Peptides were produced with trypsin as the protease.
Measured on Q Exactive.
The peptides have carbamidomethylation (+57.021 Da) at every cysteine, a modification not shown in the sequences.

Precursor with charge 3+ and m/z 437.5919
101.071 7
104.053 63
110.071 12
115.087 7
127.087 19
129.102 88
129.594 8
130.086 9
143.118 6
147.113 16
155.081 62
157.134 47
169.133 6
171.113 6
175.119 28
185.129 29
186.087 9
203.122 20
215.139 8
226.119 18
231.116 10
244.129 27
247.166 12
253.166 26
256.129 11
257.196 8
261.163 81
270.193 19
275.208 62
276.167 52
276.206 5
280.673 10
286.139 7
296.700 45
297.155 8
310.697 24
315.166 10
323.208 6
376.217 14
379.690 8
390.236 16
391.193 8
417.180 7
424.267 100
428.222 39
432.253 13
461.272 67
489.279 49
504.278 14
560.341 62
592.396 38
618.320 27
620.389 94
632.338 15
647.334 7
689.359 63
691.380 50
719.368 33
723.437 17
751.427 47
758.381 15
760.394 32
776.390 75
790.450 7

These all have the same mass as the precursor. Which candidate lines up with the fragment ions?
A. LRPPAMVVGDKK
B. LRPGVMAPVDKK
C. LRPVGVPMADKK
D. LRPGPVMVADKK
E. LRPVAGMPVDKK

The answer is D, LRPGPVMVADKK. A count of matched b and y ions gives 5 for A, 6 for B, 6 for C, 15 for D and 5 for E.

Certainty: 99%
What each peak is: 104.05 -> Imm-M | 127.09 -> b2-NH3++ | 129.10 -> y1-H2O+ | 129.59 -> y2-NH3++ | 130.09 -> y1-NH3+ | 143.12 -> int. VA-CO | 147.11 -> y1+ | 155.08 -> int. PG | 171.11 -> int. VA | 175.12 -> b3-H2O++ | 203.12 -> int. VM-CO | 231.12 -> int. VM | 244.13 -> int. DK | 253.17 -> b2-NH3+ | 257.20 -> y2-H2O+ | 261.16 -> b5++ | 270.19 -> b2+ | 275.21 -> y2+ | 280.67 -> y5++ | 286.14 -> int. VAD | 310.70 -> b6++ | 315.17 -> int. ADK | 376.22 -> b7++ | 390.24 -> y3+ | 417.18 -> int. MVAD | 424.27 -> b4+ | 461.27 -> y4+ | 560.34 -> y5+ | 592.40 -> a6+ | 620.39 -> b6+ | 691.38 -> y6+ | 723.44 -> a7+ | 751.43 -> b7+ | 790.45 -> y7+
Probable second peptide in the scan: LAGQIDTR [z=2] - 185.13 -> b2+ | 276.17 -> y2+ | 391.19 -> y3+ | 504.28 -> y4+ | 632.34 -> y5+ | 689.36 -> y6+ | 760.39 -> y7+